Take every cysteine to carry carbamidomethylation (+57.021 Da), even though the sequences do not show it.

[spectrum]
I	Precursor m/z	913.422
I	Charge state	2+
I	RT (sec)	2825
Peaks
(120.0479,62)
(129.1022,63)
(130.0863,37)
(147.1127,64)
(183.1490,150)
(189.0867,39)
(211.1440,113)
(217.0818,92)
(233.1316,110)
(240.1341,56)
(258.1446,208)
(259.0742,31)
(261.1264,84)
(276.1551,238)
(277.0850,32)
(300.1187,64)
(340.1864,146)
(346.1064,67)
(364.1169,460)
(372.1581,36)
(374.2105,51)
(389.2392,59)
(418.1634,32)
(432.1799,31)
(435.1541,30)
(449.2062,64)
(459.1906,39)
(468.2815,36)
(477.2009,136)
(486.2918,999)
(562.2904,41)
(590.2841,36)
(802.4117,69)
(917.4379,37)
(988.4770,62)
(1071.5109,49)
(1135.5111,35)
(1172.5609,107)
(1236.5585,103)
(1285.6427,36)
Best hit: SEM[Oxidation]LLTM[Oxidation]ADCGVPIEK 99%
Mods: oxidation on M3 and oxidation on M7 | Elemental formula: C75H128N18O28S3 | Monoisotopic mass: 1824.8308 Da | Matched intensity: 95% | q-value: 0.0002 | Order not fixed by the main ion series: S1-E2, C10-V12
Explained peaks: 129.1022 is y1-18 | 130.0863 is y1-17 | 147.1127 is y1 | 183.1490 is int. PI-28 | 189.0867 is a2 | 211.1440 is int. PI | 217.0818 is b2 | 233.1316 is int. M[Oxidation]L-28 | 258.1446 is y2-18 | 259.0742 is int. EM[Oxidation]-18 | 261.1264 is int. M[Oxidation]L | 276.1551 is y2 | 277.0850 is int. EM[Oxidation] | 300.1187 is b3-64 | 340.1864 is int. PIE | 346.1064 is b3-18 | 364.1169 is b3 | 374.2105 is int. M[Oxidation]LL | 389.2392 is y3 | 435.1541 is int. TM[Oxidation]AD | 449.2062 is a4 | 459.1906 is b4-18 | 468.2815 is y4-18 | 477.2009 is b4 | 486.2918 is y4 | 562.2904 is a5 | 590.2841 is b5 | 802.4117 is y7 | 917.4379 is y8 | 988.4770 is y9 | 1071.5109 is y10-64 | 1135.5111 is y10 | 1172.5609 is y11-64 | 1236.5585 is y11 | 1285.6427 is y12-64

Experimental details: The analysed material came from Synechococcus elongatus PCC 7942 = FACHB-805. The sample: strain: PCC 7942; material: isolated thylakoid membranes; genotype: wild type; medium: BG11; treatment: growth light (40 µmol photons m-2 s-1); time: 14 days. Digestion protease: trypsin. Source instrument: Q Exactive.